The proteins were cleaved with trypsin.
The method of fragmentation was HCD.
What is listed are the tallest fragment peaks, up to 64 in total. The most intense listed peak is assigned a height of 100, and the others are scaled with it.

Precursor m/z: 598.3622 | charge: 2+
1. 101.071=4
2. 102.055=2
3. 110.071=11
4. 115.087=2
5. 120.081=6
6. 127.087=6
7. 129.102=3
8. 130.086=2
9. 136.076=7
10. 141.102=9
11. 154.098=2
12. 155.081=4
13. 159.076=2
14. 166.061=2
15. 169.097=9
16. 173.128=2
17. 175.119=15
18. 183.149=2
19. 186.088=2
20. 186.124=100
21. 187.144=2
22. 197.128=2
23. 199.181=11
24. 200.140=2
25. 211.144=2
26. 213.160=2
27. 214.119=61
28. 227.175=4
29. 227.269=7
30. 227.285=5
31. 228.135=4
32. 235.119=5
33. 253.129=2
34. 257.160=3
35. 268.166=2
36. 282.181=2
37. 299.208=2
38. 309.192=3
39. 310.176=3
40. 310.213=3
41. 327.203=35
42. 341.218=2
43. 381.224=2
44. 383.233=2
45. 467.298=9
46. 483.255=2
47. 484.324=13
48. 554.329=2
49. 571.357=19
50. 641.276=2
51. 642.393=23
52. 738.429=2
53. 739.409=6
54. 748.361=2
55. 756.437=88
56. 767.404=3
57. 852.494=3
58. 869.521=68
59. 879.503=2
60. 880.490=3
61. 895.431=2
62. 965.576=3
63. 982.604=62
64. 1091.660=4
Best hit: NVLINASPIVR - 99%
Calculated monoisotopic mass: 1194.7085 Da
Error: +1.2 ppm
Share of listed intensity explained: 82%
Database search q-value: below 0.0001
Precursor neutral mass: 1194.710 Da
Order not fixed by the main ion series: N1-V2, P8-V10
Ions assigned:
159.076 internal-AS
175.119 y1
183.149 internal-PI-CO
186.088 internal-NA
186.124 a2
199.181 internal-LI-CO
200.140 internal-IN-CO
211.144 internal-PI
213.160 internal-VL
214.119 b2
227.175 internal-LI
228.135 internal-IN
257.160 y2-NH3
299.208 a3
309.192 b3-H2O
310.176 b3-NH3
310.213 internal-PIV
327.203 b3
341.218 internal-LIN
467.298 y4-NH3
484.324 y4
554.329 b5
571.357 y5
642.393 y6
738.429 y7-H2O
739.409 y7-NH3
756.437 y7
852.494 y8-NH3
869.521 y8
965.576 y9-NH3
982.604 y9